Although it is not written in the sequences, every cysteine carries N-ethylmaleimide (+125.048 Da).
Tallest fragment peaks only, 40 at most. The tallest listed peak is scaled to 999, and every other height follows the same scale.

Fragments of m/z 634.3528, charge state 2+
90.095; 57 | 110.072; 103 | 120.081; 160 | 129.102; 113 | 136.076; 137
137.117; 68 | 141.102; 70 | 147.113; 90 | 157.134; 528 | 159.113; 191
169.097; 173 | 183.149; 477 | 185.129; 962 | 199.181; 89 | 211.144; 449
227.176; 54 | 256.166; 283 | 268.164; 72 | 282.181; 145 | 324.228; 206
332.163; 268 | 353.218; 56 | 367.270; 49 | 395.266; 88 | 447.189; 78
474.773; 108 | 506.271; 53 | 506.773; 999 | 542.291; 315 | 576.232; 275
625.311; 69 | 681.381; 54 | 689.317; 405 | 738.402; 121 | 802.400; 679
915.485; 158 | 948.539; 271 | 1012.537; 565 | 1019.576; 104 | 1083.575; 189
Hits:
  AIAPILLEDM(+15.99)R(+10.01) (very high)
PTMs: oxidation on M10 and a heavy SILAC label on R11 | Matched intensity: 88% | Bonds covered: 9 of 10 | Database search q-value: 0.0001 | Protein match: Integrator complex subunit 11 (IntS11, Q9VAH9) | Species: Drosophila melanogaster | Order not shown by the fragments: A1-I2
Fragment matches: 141.102: int. AP-CO; 157.134: a2; 169.097: int. AP; 183.149: int. PI-CO; 185.129: b2; 199.181: int. IL-CO; 211.144: int. PI; 227.176: int. IL; 256.166: b3; 268.164: y2-CH4SO; 282.181: int. IAP; 324.228: int. PIL; 332.163: y2; 353.218: b4; 395.266: int. IAPI; 447.189: y3; 474.773: y8-CH4SO^2+; 506.773: y8^2+; 542.291: y9^2+; 576.232: y4; 681.381: int. PILLED; 689.317: y5; 738.402: y6-CH4SO; 802.400: y6; 915.485: y7; 948.539: y8-CH4SO; 1012.537: y8; 1019.576: y9-CH4SO; 1083.575: b10

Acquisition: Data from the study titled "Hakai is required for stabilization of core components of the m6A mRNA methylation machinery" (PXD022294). Taxonomy: Drosophila melanogaster. Sample conditions: strain: S2R+; material: cells; silac mix: Hakai knockdown (heavy) vs lacZ control knockdown (light), forward. Proteolytic enzyme: trypsin. Fragment spectra were generated by HCD and measured on Q Exactive Plus.